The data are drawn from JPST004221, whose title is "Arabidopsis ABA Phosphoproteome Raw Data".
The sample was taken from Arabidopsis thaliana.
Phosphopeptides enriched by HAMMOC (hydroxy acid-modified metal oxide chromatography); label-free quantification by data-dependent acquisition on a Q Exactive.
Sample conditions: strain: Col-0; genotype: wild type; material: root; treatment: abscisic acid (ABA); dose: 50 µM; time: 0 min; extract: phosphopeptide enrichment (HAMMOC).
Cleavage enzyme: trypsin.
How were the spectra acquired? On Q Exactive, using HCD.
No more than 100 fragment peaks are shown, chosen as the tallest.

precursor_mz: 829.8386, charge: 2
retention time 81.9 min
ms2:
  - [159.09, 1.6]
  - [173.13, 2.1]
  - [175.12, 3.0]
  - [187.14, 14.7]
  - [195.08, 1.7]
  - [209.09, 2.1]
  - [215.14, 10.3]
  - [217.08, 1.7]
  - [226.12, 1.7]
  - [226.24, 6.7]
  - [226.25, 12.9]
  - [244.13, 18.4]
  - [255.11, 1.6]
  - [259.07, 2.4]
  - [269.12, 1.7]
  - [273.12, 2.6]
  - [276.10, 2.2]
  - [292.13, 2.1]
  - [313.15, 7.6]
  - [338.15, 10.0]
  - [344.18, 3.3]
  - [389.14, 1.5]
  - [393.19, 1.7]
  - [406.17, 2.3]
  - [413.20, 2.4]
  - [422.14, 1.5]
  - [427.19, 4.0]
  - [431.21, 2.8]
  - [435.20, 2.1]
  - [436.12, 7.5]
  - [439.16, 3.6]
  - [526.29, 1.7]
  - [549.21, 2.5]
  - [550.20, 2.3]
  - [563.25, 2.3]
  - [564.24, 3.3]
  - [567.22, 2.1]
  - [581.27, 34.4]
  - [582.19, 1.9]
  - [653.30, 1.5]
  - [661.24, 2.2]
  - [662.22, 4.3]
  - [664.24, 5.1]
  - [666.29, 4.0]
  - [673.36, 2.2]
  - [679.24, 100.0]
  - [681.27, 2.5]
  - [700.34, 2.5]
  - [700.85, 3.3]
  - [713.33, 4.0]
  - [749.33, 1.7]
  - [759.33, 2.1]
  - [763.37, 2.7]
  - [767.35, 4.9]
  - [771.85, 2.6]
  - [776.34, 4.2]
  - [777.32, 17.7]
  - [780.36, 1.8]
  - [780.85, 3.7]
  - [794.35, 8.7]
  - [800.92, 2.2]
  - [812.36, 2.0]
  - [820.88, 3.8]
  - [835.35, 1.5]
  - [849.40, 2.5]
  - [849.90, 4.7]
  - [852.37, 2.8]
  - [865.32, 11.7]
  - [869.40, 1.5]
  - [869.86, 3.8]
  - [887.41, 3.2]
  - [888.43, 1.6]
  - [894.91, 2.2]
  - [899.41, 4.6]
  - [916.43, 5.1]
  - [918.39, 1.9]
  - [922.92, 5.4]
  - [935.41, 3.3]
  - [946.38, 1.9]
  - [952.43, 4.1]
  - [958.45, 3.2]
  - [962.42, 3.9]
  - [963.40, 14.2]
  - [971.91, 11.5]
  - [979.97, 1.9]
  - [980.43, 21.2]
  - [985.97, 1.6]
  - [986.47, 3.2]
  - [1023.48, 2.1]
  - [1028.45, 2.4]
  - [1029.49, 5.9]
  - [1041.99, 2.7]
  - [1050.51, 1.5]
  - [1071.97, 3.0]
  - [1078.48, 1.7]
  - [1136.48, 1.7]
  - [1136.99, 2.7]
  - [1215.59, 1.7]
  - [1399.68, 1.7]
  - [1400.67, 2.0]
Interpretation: QM(ox)YQNLWPGNS(ph)PQ (prob. 0.99)
Modifications: oxidation on M2 and phosphorylation on S11
Theoretical neutral mass: 1657.6596 Da
Share of listed intensity explained: 59%
Backbone bonds with an ion: 8 of 12
Order not shown by the fragments: Q1-M2, G9-S11, P12-Q13
Ion assignments:
| m/z | ion |
|---|---|
| 244.13 | y2 +PQ |
| 582.19 | y5 +GNS(ph) |
| 679.24 | y6 +P |
| 865.32 | y7 +W |
| 276.10 | b2 +QM(ox) |
| 439.16 | b3 +Y |
| 567.22 | b4 +Q |
| 681.27 | b5 +N |
| 794.35 | b6 +L |
| 980.43 | b7 +W |
| 226.12 | y2-H2O |
| 313.15 | y3-H3PO4 |
| 427.19 | y4-H3PO4 |
| 581.27 | y6-H3PO4 |
| 661.24 | y6-H2O |
| 662.22 | y6-NH3 |
| 767.35 | y7-H3PO4 |
| 259.07 | b2-NH3 |
| 422.14 | b3-NH3 |
| 549.21 | b4-H2O |
| 550.20 | b4-NH3 |
| 664.24 | b5-NH3 |
| 776.34 | b6-H2O |
| 777.32 | b6-NH3 |
| 916.43 | b7-CH4SO |
| 962.42 | b7-H2O |
| 963.40 | b7-NH3 |
| 952.43 | a7 |
| 780.85 | p-H3PO4²⁺ |
| 269.12 | internal PGN |
| 292.13 | internal YQ |
| 406.17 | internal YQN |
| 436.12 | internal PGNS(ph) |
| 159.09 | imm. W |